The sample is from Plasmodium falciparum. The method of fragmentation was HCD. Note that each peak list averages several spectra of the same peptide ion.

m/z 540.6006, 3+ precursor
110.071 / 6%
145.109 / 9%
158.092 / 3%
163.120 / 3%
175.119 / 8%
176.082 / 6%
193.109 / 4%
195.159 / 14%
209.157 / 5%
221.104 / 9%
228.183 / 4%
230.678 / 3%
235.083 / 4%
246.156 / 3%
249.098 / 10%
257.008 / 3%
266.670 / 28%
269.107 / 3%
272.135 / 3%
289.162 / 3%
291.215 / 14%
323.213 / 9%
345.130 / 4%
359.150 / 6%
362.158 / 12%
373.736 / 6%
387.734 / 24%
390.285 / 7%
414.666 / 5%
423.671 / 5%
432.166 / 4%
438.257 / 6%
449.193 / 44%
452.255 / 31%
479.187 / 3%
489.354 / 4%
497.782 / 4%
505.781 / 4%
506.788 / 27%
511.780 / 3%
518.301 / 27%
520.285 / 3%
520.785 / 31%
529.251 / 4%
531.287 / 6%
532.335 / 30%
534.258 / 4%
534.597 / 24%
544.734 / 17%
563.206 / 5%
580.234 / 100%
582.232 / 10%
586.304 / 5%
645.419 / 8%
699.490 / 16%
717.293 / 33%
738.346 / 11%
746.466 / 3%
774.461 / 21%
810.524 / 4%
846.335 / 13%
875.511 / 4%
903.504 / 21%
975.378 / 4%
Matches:
#1 [+144.1021]-K[+144.1021]DLEEHMC[+57.0215]NR, 0.99
Formula: C60[13C]6H110N20[15N]2O21S2
Calculated monoisotopic mass: 1618.7799 Da
Explained intensity: 69%
Ion assignments:
110.071 / 6% [imm(H)]
145.109 / 9% [intact tag]
158.092 / 3% [y1-NH3]
163.120 / 3% [unknown]
175.119 / 8% [y1]
176.082 / 6% [unknown]
193.109 / 4% [unknown]
195.159 / 14% [unknown]
209.157 / 5% [b1^2+]
221.104 / 9% [unknown]
228.183 / 4% [unknown]
230.678 / 3% [unknown]
235.083 / 4% [unknown]
246.156 / 3% [unknown]
249.098 / 10% [unknown]
257.008 / 3% [unknown]
266.670 / 28% [b2^2+]
269.107 / 3% [internal HM]
272.135 / 3% [y2-NH3]
289.162 / 3% [y2]
291.215 / 14% [unknown]
323.213 / 9% [b3^2+]
345.130 / 4% [unknown]
359.150 / 6% [y5^2+]
362.158 / 12% [unknown]
373.736 / 6% [unknown]
387.734 / 24% [b4^2+]
390.285 / 7% [unknown]
414.666 / 5% [y6-H2O^2+]
423.671 / 5% [y6^2+]
432.166 / 4% [y3-NH3]
438.257 / 6% [unknown]
449.193 / 44% [y3]
452.255 / 31% [b5^2+]
479.187 / 3% [y7-H2O^2+]
489.354 / 4% [unknown]
497.782 / 4% [unknown]
505.781 / 4% [unknown]
506.788 / 27% [unknown]
511.780 / 3% [b6-H2O^2+]
518.301 / 27% [unknown]
520.285 / 3% [unknown]
520.785 / 31% [b6^2+]
529.251 / 4% [unknown]
531.287 / 6% [unknown]
532.335 / 30% [b2]
534.258 / 4% [unknown]
534.597 / 24% [precursor-H2O^3+]
544.734 / 17% [y8^2+]
563.206 / 5% [y4-NH3]
580.234 / 100% [y4]
582.232 / 10% [unknown]
586.304 / 5% [b7^2+]
645.419 / 8% [b3]
699.490 / 16% [unknown]
717.293 / 33% [y5]
738.346 / 11% [unknown]
746.466 / 3% [a4]
774.461 / 21% [b4]
810.524 / 4% [unknown]
846.335 / 13% [y6]
875.511 / 4% [a5]
903.504 / 21% [b5]
975.378 / 4% [y7]